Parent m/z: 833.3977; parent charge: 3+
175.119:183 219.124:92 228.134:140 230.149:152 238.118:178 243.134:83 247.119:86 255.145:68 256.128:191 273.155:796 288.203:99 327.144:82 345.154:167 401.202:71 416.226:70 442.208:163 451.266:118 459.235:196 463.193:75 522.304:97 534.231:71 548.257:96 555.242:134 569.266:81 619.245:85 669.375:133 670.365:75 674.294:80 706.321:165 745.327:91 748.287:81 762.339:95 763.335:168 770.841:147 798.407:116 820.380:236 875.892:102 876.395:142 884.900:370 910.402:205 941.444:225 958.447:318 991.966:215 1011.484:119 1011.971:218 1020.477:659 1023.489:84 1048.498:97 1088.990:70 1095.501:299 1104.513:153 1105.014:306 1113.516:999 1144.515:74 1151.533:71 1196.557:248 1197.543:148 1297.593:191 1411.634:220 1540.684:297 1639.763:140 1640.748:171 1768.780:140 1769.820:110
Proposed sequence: (+43.01)-TKWGTIEVENTTHC(+57.02)EFAYLR
Estimated confidence: 98%
Monoisotopic mass: 2497.1696 Da; Cleavages seen: 18 of 19; Species: Homo sapiens; Order not shown by the fragments: T1-K2
Annotated peaks: y1 175.12, internal-IE 243.13, b2-H2O 255.15, b2-NH3 256.13, b2 273.16, y2 288.20, internal-WGT-H2O 327.14, internal-WGT 345.15, internal-GTIE 401.20, b3-NH3 442.21, y3 451.27, b3 459.24, y4 522.30, y8++ 548.26, y5 669.38, y11++ 706.32, y12-NH3++ 762.34, y12++ 770.84, y6 798.41, y13++ 820.38, y14-H2O++ 875.89, y14-NH3++ 876.40, y14++ 884.90, y15++ 941.44, y7 958.45, y16++ 991.97, y17-H2O++ 1011.48, y17-NH3++ 1011.97, y17++ 1020.48, y8 1095.50, y18-H2O++ 1104.51, y18-NH3++ 1105.01, y18++ 1113.52, y9 1196.56, y10 1297.59, y11 1411.63, y12 1540.68, y13 1639.76, y14 1768.78

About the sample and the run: The sample material stems from Homo sapiens. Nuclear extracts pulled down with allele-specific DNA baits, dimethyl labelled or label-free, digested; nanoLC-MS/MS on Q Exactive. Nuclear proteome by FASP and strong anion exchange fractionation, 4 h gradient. Conditions of this sample: strain: LoVo. The protease here was trypsin. The spectra were recorded with HCD fragmentation.